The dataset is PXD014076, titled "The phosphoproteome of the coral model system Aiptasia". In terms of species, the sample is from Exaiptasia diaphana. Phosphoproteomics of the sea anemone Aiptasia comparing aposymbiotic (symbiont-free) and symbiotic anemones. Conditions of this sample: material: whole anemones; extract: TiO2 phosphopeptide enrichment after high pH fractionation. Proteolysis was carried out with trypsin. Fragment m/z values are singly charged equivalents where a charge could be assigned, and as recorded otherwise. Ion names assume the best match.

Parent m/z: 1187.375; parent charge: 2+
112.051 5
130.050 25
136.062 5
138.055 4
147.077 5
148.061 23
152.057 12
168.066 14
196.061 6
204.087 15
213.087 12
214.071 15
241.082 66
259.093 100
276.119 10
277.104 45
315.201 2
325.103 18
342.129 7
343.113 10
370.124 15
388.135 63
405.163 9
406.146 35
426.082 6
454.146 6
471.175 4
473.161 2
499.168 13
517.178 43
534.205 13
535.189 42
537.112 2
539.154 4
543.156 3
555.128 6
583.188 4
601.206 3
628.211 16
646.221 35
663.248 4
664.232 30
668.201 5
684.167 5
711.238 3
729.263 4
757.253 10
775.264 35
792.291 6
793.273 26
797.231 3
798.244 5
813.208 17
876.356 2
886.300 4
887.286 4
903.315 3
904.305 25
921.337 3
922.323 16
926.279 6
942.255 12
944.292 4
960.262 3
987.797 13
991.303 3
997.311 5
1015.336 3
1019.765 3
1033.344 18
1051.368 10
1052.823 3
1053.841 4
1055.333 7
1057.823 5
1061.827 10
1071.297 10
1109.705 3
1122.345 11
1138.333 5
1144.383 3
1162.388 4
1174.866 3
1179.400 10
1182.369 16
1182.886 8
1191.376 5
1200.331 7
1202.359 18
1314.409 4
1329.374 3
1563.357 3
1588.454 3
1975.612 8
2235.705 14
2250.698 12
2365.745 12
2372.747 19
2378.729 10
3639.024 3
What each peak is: {"b2+": 259.09, "b3+": 388.14, "b5+": 684.17, "b2-H2O+": 241.08, "b3-H2O+": 370.12}
Candidate: EEEDT[Phospho]S[Phospho]EHNEDHPMEDDR - 60%; else something else - 40%